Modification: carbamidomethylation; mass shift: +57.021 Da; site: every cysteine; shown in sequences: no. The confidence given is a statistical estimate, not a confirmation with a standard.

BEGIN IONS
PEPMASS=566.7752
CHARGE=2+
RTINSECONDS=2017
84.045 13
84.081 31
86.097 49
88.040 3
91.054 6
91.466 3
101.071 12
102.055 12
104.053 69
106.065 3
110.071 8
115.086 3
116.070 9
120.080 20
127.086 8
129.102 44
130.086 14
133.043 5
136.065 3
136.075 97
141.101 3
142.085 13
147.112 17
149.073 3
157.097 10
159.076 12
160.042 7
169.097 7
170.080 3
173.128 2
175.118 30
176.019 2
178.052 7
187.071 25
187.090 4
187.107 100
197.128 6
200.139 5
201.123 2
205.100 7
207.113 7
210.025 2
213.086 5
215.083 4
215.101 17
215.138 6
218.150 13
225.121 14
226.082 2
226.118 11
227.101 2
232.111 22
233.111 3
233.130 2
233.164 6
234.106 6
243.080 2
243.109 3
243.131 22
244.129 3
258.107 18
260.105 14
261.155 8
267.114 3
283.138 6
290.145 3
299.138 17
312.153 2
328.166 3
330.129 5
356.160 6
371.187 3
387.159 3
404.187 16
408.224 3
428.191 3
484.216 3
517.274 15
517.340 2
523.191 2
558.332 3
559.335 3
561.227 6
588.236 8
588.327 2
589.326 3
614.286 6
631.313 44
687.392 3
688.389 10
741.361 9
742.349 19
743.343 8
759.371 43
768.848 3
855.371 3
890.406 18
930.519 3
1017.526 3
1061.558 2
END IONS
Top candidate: [Formyl]-ITMQNLNDR 75% / [Formyl]-LTMQNLNDR 10%
Mass alone cannot separate the I and L versions.
Identified fragments (top candidate): 84.045 immonium Q-NH3, 86.097 immonium L/I, 88.040 immonium D, 101.071 immonium Q, 104.053 immonium M, 142.085 b(1), 175.118 y(1), 215.138 a(2), 225.121 b(2)-H2O, 243.131 b(2), 290.145 y(2), 356.160 b(3)-H2O, 371.187 y(6)-H2O²⁺, 387.159 y(3)-NH3, 404.187 y(3), 484.216 b(4)-H2O, 517.274 y(4), 614.286 y(5)-NH3, 631.313 y(5), 741.361 y(6)-H2O, 742.349 y(6)-NH3, 759.371 y(6), 890.406 y(7)

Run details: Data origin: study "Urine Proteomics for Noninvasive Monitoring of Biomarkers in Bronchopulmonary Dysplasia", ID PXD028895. Sample origin: Homo sapiens. The sample: material: urine; time: within 72 hours of birth; extract: MStern Blotting tryptic digest. Proteins were proteolysed with trypsin. Spectra from Q Exactive, fragmentation method HCD.